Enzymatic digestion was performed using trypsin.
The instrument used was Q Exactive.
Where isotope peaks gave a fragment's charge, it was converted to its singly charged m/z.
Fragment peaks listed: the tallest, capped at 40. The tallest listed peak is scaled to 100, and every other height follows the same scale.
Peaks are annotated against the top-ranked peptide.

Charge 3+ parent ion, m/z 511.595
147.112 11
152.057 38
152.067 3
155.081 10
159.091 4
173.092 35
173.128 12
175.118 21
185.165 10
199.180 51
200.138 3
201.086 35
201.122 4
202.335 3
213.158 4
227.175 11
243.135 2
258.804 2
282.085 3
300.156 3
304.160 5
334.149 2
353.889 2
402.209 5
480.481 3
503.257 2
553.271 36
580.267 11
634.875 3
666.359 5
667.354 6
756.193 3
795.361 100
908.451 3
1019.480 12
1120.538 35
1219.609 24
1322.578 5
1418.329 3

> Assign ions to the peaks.
m/z 175.118: y1 +R
m/z 553.271: y5
m/z 666.359: y6 +I
m/z 402.209: y7 2+ +H
m/z 1019.480: y9 +TD
m/z 1120.538: y10 +T
m/z 1219.609: y11 +V
m/z 201.086: b2 +AE
m/z 173.092: a2

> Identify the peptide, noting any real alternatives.
AEIVTTDHIGSAYR
Reliability: 99%